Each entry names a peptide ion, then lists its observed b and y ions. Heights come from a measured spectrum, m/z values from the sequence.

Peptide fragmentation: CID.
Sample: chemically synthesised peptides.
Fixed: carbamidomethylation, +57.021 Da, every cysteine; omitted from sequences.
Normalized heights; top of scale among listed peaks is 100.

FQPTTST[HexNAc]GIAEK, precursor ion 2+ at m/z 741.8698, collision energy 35
276.16 <43> "y2"
347.19 <2> "y3"
474.23 <1> "b4"
517.30 <2> "y5"
575.28 <1> "b5"
821.43 <1> "y6"
908.46 <3> "y7"
1009.50 <3> "y8"
1110.55 <1> "y9"
1207.61 <100> "y10"

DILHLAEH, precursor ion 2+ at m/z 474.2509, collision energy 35
156.08 <32> "y1"
229.12 <29> "b2"
285.12 <8> "y2"
303.65 <41> "y5++"
342.20 <4> "b3"
356.16 <25> "y3"
360.20 <100> "y6++"
416.74 <28> "y7++"
469.24 <1> "y4"
479.26 <18> "b4"
592.35 <18> "b5"
606.30 <86> "y5"
663.38 <11> "b6"
719.38 <53> "y6"
792.43 <42> "b7"

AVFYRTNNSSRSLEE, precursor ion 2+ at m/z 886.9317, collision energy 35
318.18 <4> "b3"
426.72 <7> "b7++"
481.24 <27> "b4"
483.74 <1> "b8++"
518.24 <1> "y9++"
568.76 <2> "y10++"
633.32 <8> "y5"
637.35 <16> "b5"
646.81 <9> "y11++"
648.83 <45> "b11++"
692.34 <18> "b12++"
720.35 <15> "y6"
728.34 <8> "y12++"
738.39 <6> "b6"
748.88 <16> "b13++"
801.88 <13> "y13++"
807.38 <19> "y7"
813.41 <100> "b14++"
851.41 <6> "y14++"
852.44 <15> "b7"
921.43 <11> "y8"
966.48 <15> "b8"
1035.47 <15> "y9"
1053.51 <9> "b9"
1136.52 <38> "y10"
1140.54 <10> "b10"
1292.62 <3> "y11"

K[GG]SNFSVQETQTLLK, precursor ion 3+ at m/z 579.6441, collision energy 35
260.20 <17> "y2"
330.18 <7> "b2"
339.66 <5> "b5++"
352.22 <4> "y6++"
373.28 <6> "y3"
389.20 <18> "b6++"
416.74 <5> "y7++"
444.22 <30> "b3"
453.23 <41> "b7++"
474.33 <20> "y4"
480.77 <46> "y8++"
517.75 <26> "b8++"
530.31 <17> "y9++"
568.27 <100> "b9++"
573.82 <4> "y10++"
591.29 <8> "b4"
602.39 <16> "y5"
632.30 <14> "b10++"
647.36 <2> "y11++"
678.32 <29> "b5"
682.83 <9> "b11++"
703.43 <40> "y6"
704.38 <17> "y12++"
739.37 <21> "b12++"
747.89 <7> "y13++"
777.39 <52> "b6"
795.91 <66> "b13++"
832.48 <44> "y7"
905.45 <8> "b7"
960.54 <24> "y8"
1034.49 <2> "b8"
1059.60 <1> "y9"

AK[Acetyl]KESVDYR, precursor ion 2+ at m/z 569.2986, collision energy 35
175.12 <1> "y1"
242.15 <10> "b2"
320.16 <1> "y5++"
338.18 <100> "y2"
343.20 <6> "b6++"
370.24 <2> "b3"
448.73 <8> "y7++"
453.21 <4> "y3"
499.29 <6> "b4"
533.78 <5> "y8++"
552.28 <6> "y4"
639.31 <9> "y5"
685.39 <4> "b6"
768.35 <18> "y6"
800.41 <74> "b7"
896.45 <22> "y7"
963.48 <1> "b8"

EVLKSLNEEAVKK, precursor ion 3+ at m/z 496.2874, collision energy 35
147.11 <8> "y1"
223.16 <8> "y4++"
229.12 <8> "b2"
275.21 <12> "y2"
279.17 <25> "b5++"
287.68 <12> "y5++"
352.20 <17> "y6++"
374.28 <29> "y3"
392.73 <4> "b7++"
409.22 <38> "y7++"
445.31 <71> "y4"
457.25 <8> "b8++"
465.77 <17> "y8++"
470.30 <21> "b4"
509.28 <50> "y9++"
521.77 <12> "b9++"
557.33 <12> "b5"
573.33 <79> "y10++"
574.36 <54> "y5"
606.83 <29> "b11++"
629.87 <100> "y11++"
670.41 <33> "b6"
679.41 <25> "y12++"
703.40 <29> "y6"
784.46 <4> "b7"
817.44 <8> "y7"

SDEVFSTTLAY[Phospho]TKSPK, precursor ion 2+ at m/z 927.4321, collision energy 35
331.20 <23> "y3"
332.11 <15> "b3"
431.18 <12> "b4"
459.29 <6> "y4"
494.25 <4> "y8++"
544.77 <7> "y9++"
560.34 <33> "y5"
578.25 <14> "b5"
595.30 <6> "y10++"
638.81 <9> "y11++"
665.28 <11> "b6"
712.35 <53> "y12++"
762.34 <38> "b13++"
766.33 <7> "b7"
803.37 <89> "y6"
805.85 <7> "b14++"
826.40 <38> "y14++"
854.38 <12> "b15++"
867.37 <10> "b8"
874.41 <100> "y7"
883.92 <14> "y15++"
980.46 <10> "b9"
987.49 <58> "y8"
1051.49 <16> "b10"
1088.54 <57> "y9"
1189.59 <36> "y10"
1276.62 <77> "y11"
1294.52 <11> "b11"
1395.57 <8> "b12"
1423.69 <35> "y12"
1522.76 <3> "y13"
1523.67 <21> "b13"
1610.70 <11> "b14"
1651.80 <1> "y14"
1707.75 <5> "b15"

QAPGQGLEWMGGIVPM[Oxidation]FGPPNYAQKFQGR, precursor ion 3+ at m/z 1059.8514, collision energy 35
507.27 <3> "y4"
635.36 <4> "y5"
653.34 <12> "y11++"
681.85 <7> "y12++"
755.38 <6> "y13++"
763.42 <6> "y6"
781.38 <4> "b8"
828.90 <3> "y14++"
834.46 <3> "y7"
877.43 <100> "y15++"
926.96 <24> "y16++"
967.46 <6> "b9"
983.50 <4> "y17++"
997.52 <3> "y8"
1012.01 <4> "y18++"
1040.53 <33> "y19++"
1098.50 <3> "b10"
1106.05 <18> "y20++"
1111.56 <1> "y9"
1155.53 <1> "b11"
1199.09 <22> "y21++"
1208.62 <3> "y10"
1212.55 <1> "b12"
1263.61 <18> "y22++"
1305.67 <4> "y11"
1320.15 <3> "y23++"
1325.63 <3> "b13"
1348.66 <21> "y24++"
1362.69 <1> "y12"
1409.68 <1> "b26++"
1412.69 <1> "y25++"
1424.70 <4> "b14"
1489.73 <33> "y27++"
1509.76 <1> "y13"
1525.24 <3> "y28++"
1753.85 <3> "y15"